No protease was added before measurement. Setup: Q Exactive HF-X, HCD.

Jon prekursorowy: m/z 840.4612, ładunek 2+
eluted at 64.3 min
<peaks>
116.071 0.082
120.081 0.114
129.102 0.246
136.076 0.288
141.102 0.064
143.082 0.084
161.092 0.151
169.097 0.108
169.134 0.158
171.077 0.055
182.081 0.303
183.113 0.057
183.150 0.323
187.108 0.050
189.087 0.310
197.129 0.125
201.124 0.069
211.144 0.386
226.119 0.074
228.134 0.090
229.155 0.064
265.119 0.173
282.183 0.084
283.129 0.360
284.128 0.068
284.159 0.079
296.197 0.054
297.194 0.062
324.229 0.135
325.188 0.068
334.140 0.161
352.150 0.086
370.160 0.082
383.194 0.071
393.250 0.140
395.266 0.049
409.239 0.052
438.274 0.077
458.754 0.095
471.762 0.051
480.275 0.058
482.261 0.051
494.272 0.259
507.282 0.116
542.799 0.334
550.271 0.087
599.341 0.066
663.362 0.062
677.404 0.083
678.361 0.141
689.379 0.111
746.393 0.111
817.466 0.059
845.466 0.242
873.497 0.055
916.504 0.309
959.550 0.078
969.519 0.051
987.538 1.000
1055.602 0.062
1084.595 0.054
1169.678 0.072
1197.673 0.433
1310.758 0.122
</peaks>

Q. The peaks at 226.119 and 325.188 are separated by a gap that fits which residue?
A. A gap of 99.069 fits valine (V), residue mass 99.068.

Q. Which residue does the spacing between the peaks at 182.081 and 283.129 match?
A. The residue mass of threonine (T) is 101.048, which matches the gap of 101.048.

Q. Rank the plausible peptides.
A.
#1 AGPVLGGHGVAAPIISTY	99%

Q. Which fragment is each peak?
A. Y immonium = 136.076 | int. AP-CO = 141.102 | int. AA = 143.082 | int. ST-CO = 161.092 | int. AP = 169.097 | int. PV-CO = 169.134 | int. ST-H2O = 171.077 | y1 = 182.081 | int. IS-H2O = 183.113 | int. PI-CO = 183.150 | int. ST = 189.087 | int. PV = 197.129 | int. IS = 201.124 | int. PI = 211.144 | b3 = 226.119 | int. LGG = 228.134 | y2-H2O = 265.119 | int. API = 282.183 | y2 = 283.129 | a4 = 297.194 | int. PII = 324.229 | b4 = 325.188 | y3-H2O = 352.150 | y3 = 370.160 | int. APII = 395.266 | b5 = 438.274 | b11++ = 458.754 | b12++ = 494.272 | b13++ = 542.799 | b14++ = 599.341 | y14++ = 678.361 | b8 = 689.379 | b9 = 746.393 | a10 = 817.466 | b10 = 845.466 | b11 = 916.504 | a12 = 959.550 | b12-H2O = 969.519 | b12 = 987.538 | b13 = 1084.595 | a14 = 1169.678 | b14 = 1197.673 | b15 = 1310.758

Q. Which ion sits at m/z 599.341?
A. m/z 599.341, ion b14++, the first 14 residues (AGPVLGGHGVAAPI), charge 2+.